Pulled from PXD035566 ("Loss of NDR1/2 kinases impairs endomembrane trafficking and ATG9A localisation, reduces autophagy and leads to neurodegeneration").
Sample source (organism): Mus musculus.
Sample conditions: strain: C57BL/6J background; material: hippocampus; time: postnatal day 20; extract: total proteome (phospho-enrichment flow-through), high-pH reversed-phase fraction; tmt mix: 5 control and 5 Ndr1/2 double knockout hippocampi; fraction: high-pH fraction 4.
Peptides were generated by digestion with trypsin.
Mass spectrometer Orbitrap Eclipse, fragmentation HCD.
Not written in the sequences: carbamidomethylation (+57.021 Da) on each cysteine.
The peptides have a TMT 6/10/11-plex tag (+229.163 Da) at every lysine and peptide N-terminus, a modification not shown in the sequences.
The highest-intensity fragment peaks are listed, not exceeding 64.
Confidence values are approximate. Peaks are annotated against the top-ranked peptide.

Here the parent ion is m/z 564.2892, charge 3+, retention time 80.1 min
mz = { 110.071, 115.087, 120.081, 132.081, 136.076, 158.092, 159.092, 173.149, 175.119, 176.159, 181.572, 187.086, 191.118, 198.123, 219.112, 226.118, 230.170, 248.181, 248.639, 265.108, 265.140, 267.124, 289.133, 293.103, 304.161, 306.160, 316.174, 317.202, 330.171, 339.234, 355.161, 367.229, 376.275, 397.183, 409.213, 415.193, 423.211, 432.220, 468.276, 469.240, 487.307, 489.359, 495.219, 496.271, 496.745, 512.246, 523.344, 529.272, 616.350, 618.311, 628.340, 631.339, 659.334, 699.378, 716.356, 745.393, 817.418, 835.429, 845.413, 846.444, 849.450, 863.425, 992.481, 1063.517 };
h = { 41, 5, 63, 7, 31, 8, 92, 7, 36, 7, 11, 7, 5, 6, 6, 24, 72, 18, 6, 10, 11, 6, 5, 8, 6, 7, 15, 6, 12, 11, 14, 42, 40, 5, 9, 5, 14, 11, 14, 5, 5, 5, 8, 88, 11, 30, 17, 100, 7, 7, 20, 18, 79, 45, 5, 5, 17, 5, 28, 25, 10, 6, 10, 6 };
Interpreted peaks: y1 +R = 175.12, y2 +E = 304.16, y3 +Q = 432.22, y4 +P = 529.27, y4²⁺ = 265.14, y5 +V = 628.34, y6 +A = 699.38, y7 +F = 846.44, b1 +H = 367.23, b2 +E = 496.27, b2²⁺ = 248.64, b3 +Y = 659.33, b3²⁺ = 330.17, b4 +W = 845.41, b4²⁺ = 423.21, b5 +F = 992.48, b5²⁺ = 496.75, b6 +A = 1063.52, y1-NH3 = 158.09, y3-NH3 = 415.19, y4-NH3 = 512.25, y5-NH3²⁺ = 306.16, a1 = 339.23, a2 = 468.28, a3 = 631.34, a4 = 817.42, int(FA-CO) = 191.12, int(PQ-CO) = 198.12, int(FA) = 219.11, int(PQ) = 226.12, int(PQE) = 355.16, imm(H) = 110.07, imm(F) = 120.08, imm(Y) = 136.08, imm(W) = 159.09, cleaved tag = 230.17
Suggested sequence: HEYWFAVPQER
Assignment confidence: almost certain
PTMs: only the fixed ones | Calculated monoisotopic mass: 1689.8466 Da | Matched intensity: 80% | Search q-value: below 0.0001 | Protein: Oxidation resistance protein 1 (Oxr1, Q4KMM3) | Organism: Mus musculus